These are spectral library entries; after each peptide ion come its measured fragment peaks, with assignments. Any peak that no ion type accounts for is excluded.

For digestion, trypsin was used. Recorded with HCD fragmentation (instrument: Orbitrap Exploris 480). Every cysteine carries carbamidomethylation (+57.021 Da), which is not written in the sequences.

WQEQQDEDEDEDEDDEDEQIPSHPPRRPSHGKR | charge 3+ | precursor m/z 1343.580
(159.091,38) = immonium W
(175.119,270) = y1
(594.348,266) = y10 2+
(681.381,40) = y6
(754.919,291) = y13 2+
(811.456,43) = y14 2+
(815.332,159) = b6
(875.493,84) = y15 2+
(931.508,48) = y16-NH3 2+
(940.013,480) = y16 2+
(944.376,39) = b7
(997.529,79) = y17 2+
(1059.403,136) = b8
(1062.053,364) = y18 2+
(1111.055,90) = y19-NH3 2+
(1119.567,471) = y19 2+
(1177.077,53) = y20 2+
(1177.579,108) = y20 2+ isotope
(1232.592,48) = y21-H2O 2+
(1241.602,224) = y21 2+
(1303.470,118) = b10
(1337.574,246) = prec-H2O 3+
(1337.910,1000) = prec-NH3 3+
(1354.632,60) = y23-H2O 2+
(1363.640,203) = y23 2+
(1476.661,38) = y25-H2O 2+
(1477.159,85) = y25-NH3 2+
(1485.670,121) = y25 2+
(1486.168,254) = y25 2+ isotope
(1547.542,99) = b12
(1599.199,92) = y27-NH3 2+
(1607.691,88) = y27 2+
How sure: almost certain, 99%

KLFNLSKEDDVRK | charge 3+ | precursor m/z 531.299
(102.055,172) = immonium E
(120.081,205) = immonium F
(129.102,1000) = y1-H2O
(147.113,66) = y1
(375.203,58) = int(LFN)
(402.283,274) = y3
(488.602,82) = y12 3+
(517.312,71) = y4
(525.294,71) = prec-H2O 3+
(525.624,408) = prec-NH3 3+
(525.957,448) = prec-NH3 3+ isotope
(545.300,54) = y9 2+
(593.813,329) = y10-NH3 2+
(595.811,52) = b10 2+
(632.340,148) = y5
(666.856,51) = y11-H2O 2+
(667.349,53) = y11-NH3 2+
(675.855,463) = y11 2+
(723.393,56) = b12 2+
(723.895,70) = b12 2+ isotope
(732.397,430) = y12 2+
(761.379,239) = y6
(889.481,77) = y7
(976.508,98) = y8
How sure: almost certain, 99%